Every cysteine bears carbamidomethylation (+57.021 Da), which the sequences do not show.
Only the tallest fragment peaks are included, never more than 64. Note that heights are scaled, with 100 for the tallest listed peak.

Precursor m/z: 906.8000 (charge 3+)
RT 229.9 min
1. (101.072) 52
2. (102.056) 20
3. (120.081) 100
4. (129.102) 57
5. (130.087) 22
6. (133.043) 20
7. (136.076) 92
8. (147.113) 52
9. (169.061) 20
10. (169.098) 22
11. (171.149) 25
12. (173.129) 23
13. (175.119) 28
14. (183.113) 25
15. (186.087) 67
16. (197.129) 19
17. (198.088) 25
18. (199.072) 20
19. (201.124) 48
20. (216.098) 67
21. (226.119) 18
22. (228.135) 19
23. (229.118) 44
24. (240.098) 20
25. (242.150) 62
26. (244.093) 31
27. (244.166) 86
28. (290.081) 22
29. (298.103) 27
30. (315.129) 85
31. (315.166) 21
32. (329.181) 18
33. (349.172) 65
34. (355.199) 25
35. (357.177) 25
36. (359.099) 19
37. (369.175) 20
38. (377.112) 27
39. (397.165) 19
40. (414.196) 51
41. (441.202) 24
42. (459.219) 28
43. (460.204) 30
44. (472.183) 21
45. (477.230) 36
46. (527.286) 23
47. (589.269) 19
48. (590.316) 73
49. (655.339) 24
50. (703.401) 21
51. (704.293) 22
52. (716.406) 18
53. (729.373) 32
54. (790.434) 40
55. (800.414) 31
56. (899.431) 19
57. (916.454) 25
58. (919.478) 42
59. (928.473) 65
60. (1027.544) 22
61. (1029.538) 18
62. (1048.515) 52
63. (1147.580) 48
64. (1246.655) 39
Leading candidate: ANEVLQNFLQSQ(deam)VVVEESILQSDK
Confidence: 0.45
Competing matches: ANEVLQNFLQ(deam)SQVVVEESILQSDK (0.45); ANEVLQNFLQSQVVVEESILQSDK picked at isotope +1 (0.10)
Protein: Guanylate-binding protein 4 (GBP4, Q96PP9); Residues: 471-494
Ion assignments for the leading candidate:
- imm. Q, 101.072
- imm. E, 102.056
- imm. F, 120.081
- y(1)-H2O, 129.102
- y(1)-NH3, 130.087
- y(1), 147.113
- b(2)-NH3, 169.061
- internal SI-CO, 173.129
- internal SI-H2O, 183.113
- b(2), 186.087
- internal QS-H2O, 198.088
- internal SI, 201.124
- internal QS, 216.098
- internal EV, 229.118
- internal LQ, 242.150
- internal NE, 244.093
- b(3)-NH3, 298.103
- b(3), 315.129
- internal LQS, 329.181
- y(3), 349.172
- b(4)-NH3, 397.165
- b(4), 414.196
- y(4)-H2O, 459.219
- y(4)-NH3, 460.204
- y(4), 477.230
- b(5), 527.286
- y(5), 590.316
- b(6), 655.339
- y(6), 703.401
- y(13)-NH3++, 729.373
- y(7), 790.434
- b(8)-NH3, 899.431
- b(8), 916.454
- y(8), 919.478
- b(9), 1029.538
- y(9), 1048.515
- y(10), 1147.580
- y(11), 1246.655

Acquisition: Species sampled: Homo sapiens. Recorded for this sample: material: peripheral blood mononuclear cells; treatment: inflammatory stimulation; extract: cytoplasmic protein fraction; method: Q Exactive, shotgun LC-MS/MS. Digestion was done with trypsin. Tandem mass spectra were obtained by HCD.